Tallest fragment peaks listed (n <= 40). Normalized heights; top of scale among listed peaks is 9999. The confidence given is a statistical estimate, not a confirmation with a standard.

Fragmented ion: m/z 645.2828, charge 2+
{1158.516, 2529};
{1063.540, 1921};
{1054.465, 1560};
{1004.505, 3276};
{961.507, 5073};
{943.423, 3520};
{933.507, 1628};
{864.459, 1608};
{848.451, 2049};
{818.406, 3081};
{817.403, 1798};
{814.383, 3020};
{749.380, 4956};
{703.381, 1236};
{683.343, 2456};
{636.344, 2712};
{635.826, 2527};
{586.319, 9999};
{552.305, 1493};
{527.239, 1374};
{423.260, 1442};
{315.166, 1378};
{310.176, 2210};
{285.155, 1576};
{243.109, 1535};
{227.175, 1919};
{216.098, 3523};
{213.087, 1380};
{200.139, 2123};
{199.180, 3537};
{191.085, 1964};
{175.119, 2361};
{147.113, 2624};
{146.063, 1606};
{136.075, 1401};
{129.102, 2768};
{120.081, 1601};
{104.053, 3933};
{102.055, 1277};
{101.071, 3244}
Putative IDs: {"MSQEMMELYK": "very strong"}
Modifications: none
Intensity explained: 36%
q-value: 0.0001
Protein: Membrane protein insertase YidC (yidC, Q9KVY4)
Location: 402-411
Precursor neutral mass: 1288.551 Da
Residues the ladder does not order: S2-Q3
Peaks accounted for:
147.113: y1 +K
310.176: y2 +Y
423.260: y3 +L
552.305: y4 +E
683.343: y5 +M
814.383: y6 +M
943.423: y7 +E
1158.516: y9 +SQ
129.102: y1-H2O
1054.465: y8-NH3
527.239: y8-H2O++
191.085: a2
101.071: imm. Q
102.055: imm. E
104.053: imm. M
136.075: imm. Y

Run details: The biological source of the sample is Vibrio cholerae O1 biovar El Tor str. N16961. Conditions of this sample: material: cell lysate immunoprecipitate; genotype: wild type with SPA-tagged vcdP over-expression plasmid; treatment: anti-FLAG pull-down; medium: LB; time: mid-log phase. The proteins were cleaved with trypsin. Setup: Q Exactive Plus, HCD.